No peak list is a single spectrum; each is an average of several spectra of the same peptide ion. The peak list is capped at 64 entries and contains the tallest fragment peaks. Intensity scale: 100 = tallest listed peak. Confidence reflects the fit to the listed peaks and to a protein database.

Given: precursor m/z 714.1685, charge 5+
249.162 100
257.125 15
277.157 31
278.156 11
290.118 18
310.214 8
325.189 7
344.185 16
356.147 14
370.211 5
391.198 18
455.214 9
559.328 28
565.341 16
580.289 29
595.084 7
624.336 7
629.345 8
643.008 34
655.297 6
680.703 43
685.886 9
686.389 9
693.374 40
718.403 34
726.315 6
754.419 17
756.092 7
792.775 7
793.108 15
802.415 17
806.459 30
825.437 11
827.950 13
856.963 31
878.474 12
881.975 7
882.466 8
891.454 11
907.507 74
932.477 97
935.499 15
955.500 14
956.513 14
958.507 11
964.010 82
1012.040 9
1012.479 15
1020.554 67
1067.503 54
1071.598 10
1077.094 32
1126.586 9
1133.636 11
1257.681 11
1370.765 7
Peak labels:
278.156  y(2)+ +MK
802.415  y(7)+
958.507  y(8)+ +R
1071.598  y(9)+ +L
1257.681  y(10)+ +W
629.345  y(10)++
1370.765  y(11)+ +L
685.886  y(11)++
754.419  y(12)++ +H
827.950  y(13)++ +F
878.474  y(14)++ +T
935.499  y(15)++ +N
964.010  y(16)++ +G
643.008  y(16)+++
1020.554  y(17)++ +L
680.703  y(17)+++
1077.094  y(18)++ +I
718.403  y(18)+++
1133.636  y(19)++ +I
756.092  y(19)+++
290.118  b(3)+ +GMT
344.185  y(6)-H2O++
955.500  y(16)-NH3++
1012.040  y(17)-NH3++
726.315  b(7)-H2O+
257.125  GAQ internal
356.147  PEE internal
370.211  GAQI internal
455.214  PEEV internal
655.297  PEEVEA internal
686.389  y(11)++ 13C
Assignment: GMTPEEVEATGAQIILGNTFHLWLRPGQEIMK
Probability: 90%
Molecular formula: C159H252N42O47S2
Monoisotopic mass: 3565.8061 Da
Intensity explained: 46%
Protein's organism: Escherichia coli
Stretches of unproven order: G1-T3, P4-Q13, P26-I30, M31-K32

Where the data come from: The sample was taken from Escherichia coli. The experiment used HCD for fragmentation.